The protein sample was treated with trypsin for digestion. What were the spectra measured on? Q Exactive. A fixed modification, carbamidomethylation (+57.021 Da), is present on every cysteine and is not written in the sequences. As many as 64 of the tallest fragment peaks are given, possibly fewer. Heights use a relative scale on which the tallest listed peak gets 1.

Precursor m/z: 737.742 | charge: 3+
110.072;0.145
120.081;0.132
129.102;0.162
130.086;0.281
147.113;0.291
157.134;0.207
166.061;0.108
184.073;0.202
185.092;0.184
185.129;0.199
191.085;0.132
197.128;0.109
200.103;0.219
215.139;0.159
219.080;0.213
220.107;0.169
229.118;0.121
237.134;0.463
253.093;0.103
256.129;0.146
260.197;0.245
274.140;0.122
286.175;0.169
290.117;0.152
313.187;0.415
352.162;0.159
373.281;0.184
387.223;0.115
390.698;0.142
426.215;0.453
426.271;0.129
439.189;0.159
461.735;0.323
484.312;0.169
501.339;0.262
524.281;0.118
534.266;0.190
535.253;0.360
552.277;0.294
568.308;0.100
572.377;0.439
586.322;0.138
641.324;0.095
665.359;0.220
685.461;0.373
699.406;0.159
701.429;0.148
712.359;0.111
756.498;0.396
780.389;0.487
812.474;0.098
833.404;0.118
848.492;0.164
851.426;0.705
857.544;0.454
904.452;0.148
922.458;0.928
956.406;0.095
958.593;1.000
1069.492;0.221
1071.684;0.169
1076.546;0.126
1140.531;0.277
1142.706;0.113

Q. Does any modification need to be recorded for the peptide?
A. Yes, specifically oxidation on M10.

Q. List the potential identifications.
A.
#1 VHDSILDAAM[Oxidation]AITTAIAQLIK | high

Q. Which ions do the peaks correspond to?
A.
110.072 Imm-H
129.102 y1-H2O
130.086 y1-NH3
147.113 y1
157.134 int. AI-CO
185.129 int. AI
191.085 int. AM[Oxidation]-CO
197.128 int. IT-H2O
200.103 int. AQ
215.139 int. IT
219.080 int. AM[Oxidation]
229.118 int. LD
237.134 b2
253.093 int. HD
256.129 int. TTA-H2O
260.197 y2
274.140 int. TTA
286.175 int. AIT
290.117 int. AAM[Oxidation]
313.187 int. IAQ
352.162 b3
373.281 y3
387.223 int. AITT
390.698 b7²⁺
426.215 b8²⁺
426.271 int. IAQL
439.189 b4
461.735 b9²⁺
484.312 y4-NH3
501.339 y4
524.281 a5
534.266 b5-H2O
535.253 b10²⁺
552.277 b5
572.377 y5
665.359 b6
685.461 y6
756.498 y7
780.389 b7
851.426 b8
857.544 y8
904.452 b9-H2O
922.458 b9
958.593 y9
1069.492 b10
1071.684 y10
1140.531 b11
1142.706 y11

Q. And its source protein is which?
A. Cytoskeleton assembly control protein Sla2 (eat-2, Q7SDY1), residues 857 to 877.